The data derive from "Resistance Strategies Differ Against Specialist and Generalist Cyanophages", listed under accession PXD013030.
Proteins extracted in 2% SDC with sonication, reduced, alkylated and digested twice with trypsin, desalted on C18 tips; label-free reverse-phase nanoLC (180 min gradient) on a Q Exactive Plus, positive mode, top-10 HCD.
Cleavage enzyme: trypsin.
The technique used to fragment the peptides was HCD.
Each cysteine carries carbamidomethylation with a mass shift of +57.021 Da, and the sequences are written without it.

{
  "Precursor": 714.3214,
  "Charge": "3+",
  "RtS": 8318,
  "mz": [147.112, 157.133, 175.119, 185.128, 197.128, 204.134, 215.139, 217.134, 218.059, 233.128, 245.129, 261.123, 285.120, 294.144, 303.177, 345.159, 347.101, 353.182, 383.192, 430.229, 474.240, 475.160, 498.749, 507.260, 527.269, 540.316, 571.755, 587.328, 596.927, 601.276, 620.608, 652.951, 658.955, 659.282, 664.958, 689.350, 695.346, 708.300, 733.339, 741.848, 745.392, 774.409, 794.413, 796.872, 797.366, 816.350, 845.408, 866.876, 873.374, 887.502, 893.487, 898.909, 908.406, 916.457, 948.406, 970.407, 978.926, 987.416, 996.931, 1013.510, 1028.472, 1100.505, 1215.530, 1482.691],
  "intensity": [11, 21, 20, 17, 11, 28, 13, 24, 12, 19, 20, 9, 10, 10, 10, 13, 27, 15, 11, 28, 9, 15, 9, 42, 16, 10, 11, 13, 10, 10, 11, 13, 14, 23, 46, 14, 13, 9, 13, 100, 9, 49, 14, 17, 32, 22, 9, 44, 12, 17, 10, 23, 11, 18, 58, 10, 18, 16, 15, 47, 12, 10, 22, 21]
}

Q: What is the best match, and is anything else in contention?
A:
* LACGEQPAVDLNCWSHQR | strong

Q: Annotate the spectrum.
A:
a2 157.133
y1 175.119
b2 185.128
y2 303.177
b3 345.159
int(CGE) 347.101
int(PAVD) 383.192
int(CGEQ) 475.160
y4 527.269
y16(3+) 652.951
b6 659.282
y12-NH3(2+) 733.339
y12(2+) 741.848
y13-H2O(2+) 796.872
y13-NH3(2+) 797.366
y6 873.374
y15(2+) 898.909
y16(2+) 978.926
y7 987.416
y8 1100.505
y9 1215.530
y12 1482.691